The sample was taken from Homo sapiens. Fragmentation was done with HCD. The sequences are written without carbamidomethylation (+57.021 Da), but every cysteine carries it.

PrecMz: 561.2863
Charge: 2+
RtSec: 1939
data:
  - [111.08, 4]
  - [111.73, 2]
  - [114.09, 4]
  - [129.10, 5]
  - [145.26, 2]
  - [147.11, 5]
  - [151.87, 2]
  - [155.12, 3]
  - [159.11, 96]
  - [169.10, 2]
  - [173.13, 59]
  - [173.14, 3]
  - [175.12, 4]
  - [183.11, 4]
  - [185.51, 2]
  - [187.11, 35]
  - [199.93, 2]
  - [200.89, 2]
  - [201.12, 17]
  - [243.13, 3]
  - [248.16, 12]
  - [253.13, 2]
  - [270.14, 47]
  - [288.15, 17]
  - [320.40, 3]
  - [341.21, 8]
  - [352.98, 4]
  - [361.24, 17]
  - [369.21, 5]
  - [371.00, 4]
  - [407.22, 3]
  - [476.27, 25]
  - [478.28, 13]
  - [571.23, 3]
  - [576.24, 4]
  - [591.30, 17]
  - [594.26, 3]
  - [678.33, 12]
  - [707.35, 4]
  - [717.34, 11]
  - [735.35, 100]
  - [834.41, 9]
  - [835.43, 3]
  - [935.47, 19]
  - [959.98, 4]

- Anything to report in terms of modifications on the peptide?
  Yes. The peptide carries the following: deamidation on N7.

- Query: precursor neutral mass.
  1120.558 Da. Working: subtract the proton mass 1.00728 from the m/z, then multiply by 2.

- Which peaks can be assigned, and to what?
  129.10 = y(1)-H2O | 147.11 = y(1) | 159.11 = a(2) | 169.10 = b(2)-H2O | 173.13 = int VT-CO | 183.11 = int VT-H2O | 187.11 = b(2) | 201.12 = int VT | 248.16 = y(2) | 270.14 = b(3)-H2O | 288.15 = b(3) | 361.24 = y(3) | 369.21 = b(4)-H2O | 476.27 = y(4) | 591.30 = y(5) | 678.33 = y(6) | 717.34 = y(7)-H2O | 735.35 = y(7) | 834.41 = y(8) | 935.47 = y(9)

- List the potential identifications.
  SVTVGSN[+0.9840]DLTK
Confidence: firm, 99%

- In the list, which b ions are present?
  b2 and b3.